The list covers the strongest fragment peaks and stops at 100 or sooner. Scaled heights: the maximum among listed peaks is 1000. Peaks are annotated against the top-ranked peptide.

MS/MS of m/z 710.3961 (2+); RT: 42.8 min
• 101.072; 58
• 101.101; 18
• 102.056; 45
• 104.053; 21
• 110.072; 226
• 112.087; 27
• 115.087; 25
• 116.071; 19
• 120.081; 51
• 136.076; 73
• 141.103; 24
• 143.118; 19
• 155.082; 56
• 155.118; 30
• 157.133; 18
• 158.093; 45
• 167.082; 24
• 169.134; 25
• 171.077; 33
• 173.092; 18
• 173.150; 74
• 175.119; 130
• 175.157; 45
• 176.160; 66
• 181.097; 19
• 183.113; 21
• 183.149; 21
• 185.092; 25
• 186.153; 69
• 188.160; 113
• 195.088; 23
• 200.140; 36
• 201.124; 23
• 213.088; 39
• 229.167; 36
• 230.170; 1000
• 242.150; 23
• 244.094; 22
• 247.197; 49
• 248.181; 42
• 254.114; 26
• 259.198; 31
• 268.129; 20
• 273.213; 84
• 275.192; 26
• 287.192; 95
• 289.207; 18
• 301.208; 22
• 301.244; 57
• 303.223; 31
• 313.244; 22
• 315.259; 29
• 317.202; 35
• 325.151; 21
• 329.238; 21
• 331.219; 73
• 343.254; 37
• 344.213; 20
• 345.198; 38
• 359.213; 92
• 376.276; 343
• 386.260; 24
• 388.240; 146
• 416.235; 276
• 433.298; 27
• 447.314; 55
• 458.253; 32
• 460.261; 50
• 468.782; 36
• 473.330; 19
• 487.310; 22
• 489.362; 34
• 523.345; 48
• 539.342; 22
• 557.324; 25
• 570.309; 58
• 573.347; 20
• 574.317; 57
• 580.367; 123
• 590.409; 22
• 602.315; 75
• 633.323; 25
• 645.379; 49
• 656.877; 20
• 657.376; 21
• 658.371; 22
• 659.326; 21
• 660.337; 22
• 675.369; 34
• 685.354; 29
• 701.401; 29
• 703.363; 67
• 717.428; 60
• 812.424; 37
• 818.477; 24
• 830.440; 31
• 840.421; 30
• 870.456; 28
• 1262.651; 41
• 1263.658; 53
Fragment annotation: Imm-E at 102.06, Imm-H at 110.07, Imm-F at 120.08, whole tag at 230.17, a1 at 259.20, b1 at 287.19, y4^2 at 359.21, y1 at 376.28, a2 at 388.24, b2 at 416.24, y2 at 523.35, a3 at 574.32, y3 at 580.37, b3 at 602.32, a4 at 675.37, b4-H2O at 685.35, b4 at 703.36, y4 at 717.43, a5 at 812.42, y5 at 818.48, b5 at 840.42
Interpretation: (tmt)-GEWTHGFK(tmt)
Match confidence: 0.99
Modifications: a TMT 6/10/11-plex tag on the N-terminus and a TMT 6/10/11-plex tag on K8
Elemental formula: C61[13C]8H100N14[15N]2O16
Precursor error: +4.5 ppm
Cleavages seen: 7 of 7
Observed mass: 1418.778 Da

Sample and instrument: Species sampled: Mus musculus. Proteolysis was carried out with trypsin. Note that the instrument was Q Exactive HF.